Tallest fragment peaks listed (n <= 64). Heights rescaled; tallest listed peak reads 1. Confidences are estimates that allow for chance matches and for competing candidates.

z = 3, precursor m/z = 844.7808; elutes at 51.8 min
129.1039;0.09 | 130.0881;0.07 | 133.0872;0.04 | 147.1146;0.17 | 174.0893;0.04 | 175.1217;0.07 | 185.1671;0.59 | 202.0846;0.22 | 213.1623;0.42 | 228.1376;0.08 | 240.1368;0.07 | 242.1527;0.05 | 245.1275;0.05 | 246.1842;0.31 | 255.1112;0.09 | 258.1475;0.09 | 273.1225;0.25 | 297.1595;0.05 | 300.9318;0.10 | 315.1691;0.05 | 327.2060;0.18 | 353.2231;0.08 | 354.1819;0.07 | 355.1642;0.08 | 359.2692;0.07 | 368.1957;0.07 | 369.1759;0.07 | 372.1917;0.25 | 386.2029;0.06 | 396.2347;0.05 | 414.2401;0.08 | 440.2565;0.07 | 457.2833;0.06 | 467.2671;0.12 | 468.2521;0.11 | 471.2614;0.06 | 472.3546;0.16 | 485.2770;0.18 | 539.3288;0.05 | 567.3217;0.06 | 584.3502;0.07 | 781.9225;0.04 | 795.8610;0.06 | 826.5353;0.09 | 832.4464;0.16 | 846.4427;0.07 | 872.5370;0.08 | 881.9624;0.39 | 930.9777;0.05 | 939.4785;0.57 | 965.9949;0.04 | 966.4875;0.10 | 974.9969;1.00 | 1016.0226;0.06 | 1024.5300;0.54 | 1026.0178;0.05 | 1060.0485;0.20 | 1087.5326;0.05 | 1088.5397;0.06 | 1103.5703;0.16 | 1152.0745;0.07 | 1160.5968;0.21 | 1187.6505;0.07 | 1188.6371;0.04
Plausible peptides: {"VLNSAVAN(+0.98)AENNFSLDREDLIVK": "99%"}
Mods: deamidation on N8; Molecular formula: C109H178N30O39; Precursor error: +13.3 ppm; Explained intensity: 84%; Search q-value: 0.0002; Protein: Large ribosomal subunit protein uL22 (rplV, A0AB35G097); Residues: 55-77
Annotated peaks: 129.10 (y1-H2O), 130.09 (y1-NH3), 147.11 (y1), 174.09 (internal NS-CO), 185.17 (a2), 202.08 (internal NS), 213.16 (b2), 228.14 (internal LN), 240.14 (internal SAV-H2O), 242.15 (internal AVA), 246.18 (y2), 255.11 (internal NSA-H2O), 258.15 (internal SAV), 273.12 (internal NSA), 297.16 (internal LNS-H2O), 315.17 (internal LNS), 327.21 (b3), 359.27 (y3), 372.19 (internal NSAV), 414.24 (b4), 457.28 (a5), 467.27 (b5-H2O), 468.25 (b5-NH3), 472.35 (y4), 485.28 (b5), 567.32 (b6-NH3), 584.35 (b6), 781.92 (y13++), 846.44 (y14++), 872.54 (y7), 881.96 (y15++), 939.48 (y16++), 965.99 (y17-H2O++), 966.49 (y17-NH3++), 975.00 (y17++), 1016.02 (y18-NH3++), 1024.53 (y18++), 1060.05 (y19++), 1087.53 (b20++), 1103.57 (y20++), 1152.07 (y21-NH3++), 1160.60 (y21++)

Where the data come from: Sample details: material: bacterial cells; medium: meat simulation medium; time: exponential growth phase. The proteins had been digested by trypsin. MS/MS on Q Exactive HF-X, fragmentation by HCD.